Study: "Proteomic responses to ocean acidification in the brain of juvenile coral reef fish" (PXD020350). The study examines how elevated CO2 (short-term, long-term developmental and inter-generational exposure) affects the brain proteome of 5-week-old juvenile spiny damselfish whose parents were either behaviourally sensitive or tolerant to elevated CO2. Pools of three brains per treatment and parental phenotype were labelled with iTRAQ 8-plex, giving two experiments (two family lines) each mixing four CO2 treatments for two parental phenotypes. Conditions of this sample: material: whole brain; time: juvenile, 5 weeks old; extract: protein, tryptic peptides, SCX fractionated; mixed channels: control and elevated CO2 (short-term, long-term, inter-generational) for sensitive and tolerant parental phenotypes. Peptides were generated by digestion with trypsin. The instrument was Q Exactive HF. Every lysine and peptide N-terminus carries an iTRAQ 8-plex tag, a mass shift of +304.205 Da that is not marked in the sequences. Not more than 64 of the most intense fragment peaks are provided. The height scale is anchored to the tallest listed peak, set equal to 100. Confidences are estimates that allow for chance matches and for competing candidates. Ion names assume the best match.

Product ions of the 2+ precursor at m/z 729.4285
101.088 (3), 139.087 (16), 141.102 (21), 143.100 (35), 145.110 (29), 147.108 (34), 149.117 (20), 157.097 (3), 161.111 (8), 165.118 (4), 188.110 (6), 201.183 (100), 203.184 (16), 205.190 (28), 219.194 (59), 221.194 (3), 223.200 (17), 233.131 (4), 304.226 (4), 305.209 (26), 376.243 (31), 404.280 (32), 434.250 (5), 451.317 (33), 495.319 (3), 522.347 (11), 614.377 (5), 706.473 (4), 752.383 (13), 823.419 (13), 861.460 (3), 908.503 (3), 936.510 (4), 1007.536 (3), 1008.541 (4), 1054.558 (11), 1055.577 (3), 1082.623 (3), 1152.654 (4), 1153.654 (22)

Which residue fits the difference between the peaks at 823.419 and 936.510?
The match is leucine or isoleucine (L/I): gap 113.091, residue mass 113.084.

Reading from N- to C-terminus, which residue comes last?
K, that is, lysine.

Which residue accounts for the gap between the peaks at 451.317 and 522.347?
That is a gap of 71.030, so it matches alanine (A) (residue mass 71.037).

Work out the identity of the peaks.
451.317 is y1+ +K, 522.347 is y2+ +A, 706.473 is y4+ +AL, 1082.623 is y7+ +FND, 376.243 is b1+ +A, 752.383 is b4+ +FND, 823.419 is b5+ +A, 936.510 is b6+ +L, 1007.536 is b7+ +A, 495.319 is a2+, 908.503 is a6+, 305.209 is cleaved tag, 1008.541 is b7+ isotope

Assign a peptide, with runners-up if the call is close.
AFNDALAK
Chance of being right: 98%

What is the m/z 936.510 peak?
The peak at m/z 936.510 is b6+: the first 6 residues (AFNDAL), charge 1+.

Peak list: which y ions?
y1, y2, y4 and y7.